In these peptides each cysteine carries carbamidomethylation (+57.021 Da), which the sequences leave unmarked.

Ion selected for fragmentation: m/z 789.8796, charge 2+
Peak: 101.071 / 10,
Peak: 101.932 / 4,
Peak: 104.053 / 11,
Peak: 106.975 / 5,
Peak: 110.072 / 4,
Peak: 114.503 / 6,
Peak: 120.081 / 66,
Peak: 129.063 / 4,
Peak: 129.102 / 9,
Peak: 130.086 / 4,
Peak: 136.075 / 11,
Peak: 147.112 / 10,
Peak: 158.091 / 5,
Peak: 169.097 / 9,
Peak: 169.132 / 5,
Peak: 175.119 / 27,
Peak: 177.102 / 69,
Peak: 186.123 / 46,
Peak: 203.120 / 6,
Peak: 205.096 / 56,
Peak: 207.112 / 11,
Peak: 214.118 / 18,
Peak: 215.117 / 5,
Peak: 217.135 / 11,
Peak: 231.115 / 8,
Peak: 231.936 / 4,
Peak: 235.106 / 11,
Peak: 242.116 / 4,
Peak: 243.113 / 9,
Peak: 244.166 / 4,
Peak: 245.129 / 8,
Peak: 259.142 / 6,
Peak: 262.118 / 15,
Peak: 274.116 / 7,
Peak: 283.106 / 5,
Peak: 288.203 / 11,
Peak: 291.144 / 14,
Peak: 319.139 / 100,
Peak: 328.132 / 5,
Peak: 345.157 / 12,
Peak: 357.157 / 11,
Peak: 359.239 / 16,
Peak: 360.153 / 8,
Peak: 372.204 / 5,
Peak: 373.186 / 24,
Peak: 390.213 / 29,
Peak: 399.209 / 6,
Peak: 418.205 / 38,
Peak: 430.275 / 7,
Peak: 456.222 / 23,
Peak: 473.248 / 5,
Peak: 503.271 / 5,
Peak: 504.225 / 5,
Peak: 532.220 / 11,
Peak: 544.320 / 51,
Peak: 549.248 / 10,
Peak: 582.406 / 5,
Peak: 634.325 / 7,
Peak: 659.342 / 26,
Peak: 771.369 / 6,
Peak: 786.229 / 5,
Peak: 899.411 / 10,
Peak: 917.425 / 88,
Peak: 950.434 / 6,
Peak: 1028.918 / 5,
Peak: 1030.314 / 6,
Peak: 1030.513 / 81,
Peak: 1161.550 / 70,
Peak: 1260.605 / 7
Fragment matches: y1 (175.119), y2 (288.203), y3 (359.239), y4 (430.275), y5 (544.320), y6 (659.342), y8 (917.425), y9 (1030.513), y10 (1161.550), y11 (1260.605), b2 (205.096), b3 (319.139), b4 (418.205), b5 (549.248), y1-NH3 (158.091), y7-NH3 (771.369), y8-H2O (899.411), b5-NH3 (532.220), a2 (177.102), a3 (291.144), a4 (390.213), internal NV-CO (186.123), internal VM-CO (203.120), internal NV (214.118), internal MI-CO (217.135), internal VM (231.115), internal MI (245.129), internal FN (262.118), internal NVM (345.157), immonium M (104.053), immonium F (120.081)
Suggested sequence: GFNVMIEEDNAALR
Confidence in the match: 0.99
Modifications: none | Molecular formula: C67H107N19O23S | Precursor mass error: -3.9 ppm | Share of listed intensity explained: 77% | Bonds covered: 11 of 13 | Order taken from the database: G1-F2

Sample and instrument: Enzymatic digestion was performed using trypsin. Data were collected with HCD fragmentation on Q Exactive.